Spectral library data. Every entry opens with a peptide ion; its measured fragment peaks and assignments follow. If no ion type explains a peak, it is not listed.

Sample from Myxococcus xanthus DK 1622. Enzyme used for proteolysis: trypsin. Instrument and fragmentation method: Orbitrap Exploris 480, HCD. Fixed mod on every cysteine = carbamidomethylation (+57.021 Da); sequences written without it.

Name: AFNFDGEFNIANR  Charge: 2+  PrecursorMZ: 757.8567
262.119 | 35 (int. FN); 272.134 | 3 (y2-NH3);
289.162 | 16 (y2); 333.156 | 39 (b3);
343.172 | 3 (y3-NH3); 360.199 | 43 (y3);
377.145 | 10 (int. NFD); 452.230 | 7 (a4);
473.283 | 15 (y4); 480.223 | 6 (b4);
578.223 | 5 (b5-NH3); 587.326 | 23 (y5);
595.253 | 5 (b5); 717.370 | 3 (y6-NH3);
734.394 | 48 (y6); 748.851 | 3 (precursor-H2O^2+);
764.282 | 3 (b7-NH3); 863.437 | 15 (y7);
902.443 | 3 (y8-H2O); 903.440 | 4 (y8-NH3);
920.459 | 88 (y8); 1017.476 | 5 (y9-H2O);
1018.460 | 6 (y9-NH3); 1035.485 | 100 (y9);
1164.547 | 3 (y10-H2O); 1165.533 | 3 (y10-NH3);
1182.553 | 53 (y10); 1279.571 | 9 (y11-NH3);
1296.597 | 33 (y11)
Estimated confidence: firm

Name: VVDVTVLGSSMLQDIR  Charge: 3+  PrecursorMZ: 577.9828
288.203 | 92 (y2); 298.141 | 29 (int. DVT-H2O);
314.171 | 32 (b3); 316.150 | 22 (int. DVT);
322.691 | 7 (y5^2+); 357.176 | 6 (int. LQD);
403.231 | 28 (y3); 415.218 | 18 (int. VDVT);
496.277 | 40 (b5-H2O); 514.284 | 27 (b5);
531.289 | 79 (y4); 595.346 | 25 (b6-H2O);
613.356 | 24 (b6); 644.373 | 100 (y5);
726.444 | 9 (b7); 775.414 | 40 (y6);
862.446 | 32 (y7); 949.471 | 23 (y8);
1006.500 | 88 (y9); 1101.574 | 11 (y10-H2O);
1119.584 | 33 (y10)
Estimated confidence: firm

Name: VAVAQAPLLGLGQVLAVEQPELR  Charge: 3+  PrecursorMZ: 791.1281
270.182 | 19 (b3); 285.156 | 14 (int. GQV);
299.173 | 14 (int. VAQ); 341.219 | 21 (b4);
370.209 | 14 (int. AVAQ); 469.275 | 25 (b5);
514.299 | 64 (y4); 540.312 | 38 (b6);
642.359 | 41 (y5); 750.452 | 28 (b8);
771.401 | 89 (y6); 863.533 | 26 (b9);
870.467 | 79 (y7); 916.537 | 13 (y17^2+);
920.558 | 41 (b10); 941.507 | 95 (y8);
1033.640 | 16 (b11); 1054.588 | 100 (y9);
1153.647 | 25 (y10); 1201.700 | 20 (b13-NH3);
1218.727 | 14 (b13); 1338.744 | 13 (y12)
Estimated confidence: firm